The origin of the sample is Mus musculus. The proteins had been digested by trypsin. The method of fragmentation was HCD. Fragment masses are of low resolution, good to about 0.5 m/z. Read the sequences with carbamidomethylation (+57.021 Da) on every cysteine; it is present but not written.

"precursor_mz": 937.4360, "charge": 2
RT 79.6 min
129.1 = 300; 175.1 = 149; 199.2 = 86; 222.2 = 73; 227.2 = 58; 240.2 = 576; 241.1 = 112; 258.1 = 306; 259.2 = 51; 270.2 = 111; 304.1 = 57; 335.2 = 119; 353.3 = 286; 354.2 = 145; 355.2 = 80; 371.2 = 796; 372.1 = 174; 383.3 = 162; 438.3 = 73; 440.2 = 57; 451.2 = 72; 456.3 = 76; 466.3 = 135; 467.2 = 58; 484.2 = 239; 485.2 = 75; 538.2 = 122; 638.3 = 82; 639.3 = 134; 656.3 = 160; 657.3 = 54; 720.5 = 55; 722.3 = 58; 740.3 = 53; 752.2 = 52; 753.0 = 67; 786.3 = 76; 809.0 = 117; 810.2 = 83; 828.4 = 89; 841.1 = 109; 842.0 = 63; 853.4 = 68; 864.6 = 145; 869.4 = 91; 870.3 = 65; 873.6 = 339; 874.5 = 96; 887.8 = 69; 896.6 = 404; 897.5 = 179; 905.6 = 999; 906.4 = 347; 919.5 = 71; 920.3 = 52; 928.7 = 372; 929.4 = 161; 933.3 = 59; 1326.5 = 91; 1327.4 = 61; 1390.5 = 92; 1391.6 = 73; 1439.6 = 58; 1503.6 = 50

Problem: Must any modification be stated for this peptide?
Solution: Yes. Modification(s): oxidation on M10 and oxidation on M11.

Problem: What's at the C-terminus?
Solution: Arginine (R)

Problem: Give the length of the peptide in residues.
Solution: Peptide length = 16 residues.

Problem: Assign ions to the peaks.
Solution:
ion	m/z
y1	175.1
b2-H2O	240.2
b2	258.1
y2	304.1
b3-H2O	353.3
b3	371.2
b3 isotope	372.1
y3	451.2
a4	456.3
b4-H2O	466.3
b4	484.2
b4 isotope	485.2
y4	538.2
b6-H2O	638.3
y5 or b6-NH3	639.3
b6	656.3
b6 isotope	657.3
y13 2+	752.2
y6	786.3
y14 2+	809.0
b8	828.4
precursor-H2O 2+	928.7
precursor-NH3 2+	929.4
y7	933.3
y12	1390.5
y12 isotope	1391.6
y13	1503.6

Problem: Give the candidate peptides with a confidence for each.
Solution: EKLLGDGDLM(+15.99)M(+15.99)TSFER
Chance of being right: 0.99

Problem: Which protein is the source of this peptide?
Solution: Ankyrin repeat domain-containing protein 11 (Ankrd11, E9Q4F7), residues 1560 to 1575.

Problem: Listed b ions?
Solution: b2, b3, b4, b6 and b8.